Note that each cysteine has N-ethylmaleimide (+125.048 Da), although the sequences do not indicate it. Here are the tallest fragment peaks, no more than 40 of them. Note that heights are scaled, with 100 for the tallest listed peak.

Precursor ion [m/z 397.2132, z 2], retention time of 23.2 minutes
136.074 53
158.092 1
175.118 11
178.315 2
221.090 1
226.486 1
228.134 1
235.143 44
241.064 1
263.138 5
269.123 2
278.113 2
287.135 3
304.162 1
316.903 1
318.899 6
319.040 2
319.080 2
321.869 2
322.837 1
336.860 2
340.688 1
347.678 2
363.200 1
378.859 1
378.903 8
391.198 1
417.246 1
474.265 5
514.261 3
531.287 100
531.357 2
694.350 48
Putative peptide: VYGGIER 99%
Calculated mass: 792.4130 Da | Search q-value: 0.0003 | Neutral mass: 792.412 Da
Annotated peaks:
  136.07 Y immonium
  158.09 y1-NH3
  175.12 y1
  221.09 internal YG
  228.13 internal GGI
  235.14 a2
  263.14 b2
  278.11 internal YGG
  287.14 y2-NH3
  304.16 y2
  347.68 y6++
  391.20 internal YGGI
  417.25 y3
  474.27 y4
  514.26 y5-NH3
  531.29 y5
  694.35 y6

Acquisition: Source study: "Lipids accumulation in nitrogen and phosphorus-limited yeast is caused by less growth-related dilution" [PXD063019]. Organisms in this study: Yarrowia lipolytica and Rhodotorula toruloides. Experimental condition: strain: IFO0880; material: cells; method: label-free data-dependent acquisition, Orbitrap Fusion Lumos. The sample was digested using trypsin. Fragmentation = HCD.